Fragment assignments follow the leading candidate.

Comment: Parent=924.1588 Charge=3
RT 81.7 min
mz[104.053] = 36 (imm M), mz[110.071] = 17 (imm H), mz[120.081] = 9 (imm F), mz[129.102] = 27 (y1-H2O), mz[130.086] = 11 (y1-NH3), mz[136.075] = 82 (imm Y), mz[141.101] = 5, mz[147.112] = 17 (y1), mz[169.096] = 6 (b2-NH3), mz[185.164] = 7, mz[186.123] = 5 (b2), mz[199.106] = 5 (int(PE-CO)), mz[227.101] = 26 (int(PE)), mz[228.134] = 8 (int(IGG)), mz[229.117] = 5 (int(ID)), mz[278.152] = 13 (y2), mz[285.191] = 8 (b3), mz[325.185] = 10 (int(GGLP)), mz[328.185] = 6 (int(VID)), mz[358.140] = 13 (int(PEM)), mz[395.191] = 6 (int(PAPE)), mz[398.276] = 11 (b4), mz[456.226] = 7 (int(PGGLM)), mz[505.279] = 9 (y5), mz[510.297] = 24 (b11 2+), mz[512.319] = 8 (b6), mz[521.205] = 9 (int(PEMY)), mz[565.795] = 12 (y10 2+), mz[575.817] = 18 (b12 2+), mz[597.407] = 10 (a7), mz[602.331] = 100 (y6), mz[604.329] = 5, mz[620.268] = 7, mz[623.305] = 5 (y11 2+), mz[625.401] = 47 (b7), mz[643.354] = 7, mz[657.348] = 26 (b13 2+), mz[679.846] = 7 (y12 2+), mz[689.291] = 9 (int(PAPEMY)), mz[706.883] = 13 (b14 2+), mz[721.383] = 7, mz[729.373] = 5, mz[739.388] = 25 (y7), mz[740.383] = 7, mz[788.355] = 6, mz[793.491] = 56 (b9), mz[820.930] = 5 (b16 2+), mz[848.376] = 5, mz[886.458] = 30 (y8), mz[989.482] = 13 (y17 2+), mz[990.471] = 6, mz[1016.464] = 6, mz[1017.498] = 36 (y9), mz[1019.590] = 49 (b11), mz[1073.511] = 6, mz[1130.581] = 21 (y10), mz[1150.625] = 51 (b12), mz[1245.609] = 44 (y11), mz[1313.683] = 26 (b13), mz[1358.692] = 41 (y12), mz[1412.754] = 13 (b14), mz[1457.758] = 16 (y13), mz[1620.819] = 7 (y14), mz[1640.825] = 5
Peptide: KGVIGGLPAPEMYVIDLMFHPGGLMK
Probability correct: 0.99
Modifications: none
Formula: C128H204N30O32S3
Intensity explained: 93%
Bonds covered: 19 of 25
Protein's organism: Homo sapiens
Neutral mass: 2769.455 Da
Residues the ladder does not order: K1-G2, P8-A9, P10-E11, G22-L24

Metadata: Material from Homo sapiens was analysed. Recorded for this sample: material: ejaculated spermatozoa. The enzyme used for digestion was trypsin. Note that fragmentation was by HCD.